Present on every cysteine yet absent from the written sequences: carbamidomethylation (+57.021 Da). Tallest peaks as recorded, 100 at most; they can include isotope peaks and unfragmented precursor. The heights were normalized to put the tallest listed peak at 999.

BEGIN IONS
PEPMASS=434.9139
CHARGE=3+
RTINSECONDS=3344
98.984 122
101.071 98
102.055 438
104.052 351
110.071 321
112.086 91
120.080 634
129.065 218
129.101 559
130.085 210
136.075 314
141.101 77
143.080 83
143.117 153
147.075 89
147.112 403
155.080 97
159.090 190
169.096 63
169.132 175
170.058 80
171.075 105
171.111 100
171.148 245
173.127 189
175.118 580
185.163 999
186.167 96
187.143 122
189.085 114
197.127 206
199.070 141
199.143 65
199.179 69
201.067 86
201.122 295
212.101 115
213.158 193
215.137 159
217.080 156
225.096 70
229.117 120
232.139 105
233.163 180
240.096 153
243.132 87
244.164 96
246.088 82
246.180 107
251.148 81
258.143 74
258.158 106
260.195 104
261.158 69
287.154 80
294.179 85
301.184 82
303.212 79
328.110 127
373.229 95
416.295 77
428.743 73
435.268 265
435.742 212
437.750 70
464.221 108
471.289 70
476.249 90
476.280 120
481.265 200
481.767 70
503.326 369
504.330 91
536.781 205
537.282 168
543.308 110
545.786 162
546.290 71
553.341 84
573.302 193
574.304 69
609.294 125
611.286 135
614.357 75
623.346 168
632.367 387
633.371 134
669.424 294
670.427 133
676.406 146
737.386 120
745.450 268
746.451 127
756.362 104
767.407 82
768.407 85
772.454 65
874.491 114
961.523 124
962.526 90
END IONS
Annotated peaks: E immonium 102.06, R-NH3 immonium 112.09, y1 175.12, a2 185.16, a2 isotope 186.17, b2 213.16, y2 303.21, y6++ 373.23, y3 416.30, y7-H2O++ 428.74, y7++ 437.75, y8++ 481.27, y8++ isotope 481.77, y4 503.33, y4 isotope 504.33, y9-H2O++ 536.78, y9-H2O++ isotope 537.28, y9++ 545.79, y9++ isotope 546.29, y5-H2O 614.36, y5 632.37, y5 isotope 633.37, y6 745.45, y6 isotope 746.45, y7 874.49, y8 961.52, y8 isotope 962.53
Likeliest peptide: LVESELESLKR (very high)
Modified residues: none
Monoisotopic mass: 1301.7191 Da
Error: +0.6 ppm
Matched intensity: 33%
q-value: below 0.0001
From protein: Coiled-coil and C2 domain-containing protein 1B (CC2D1A, A0A671TME7)
Position in protein: 991-1001
Species: Sparus aurata

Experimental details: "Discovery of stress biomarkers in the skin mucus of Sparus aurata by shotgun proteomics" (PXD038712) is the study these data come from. Sample organism: Sparus aurata. Conditions of this sample: material: skin mucus; treatment: repeated net-handling. Peptides were generated by digestion with trypsin. Instrument | Q Exactive.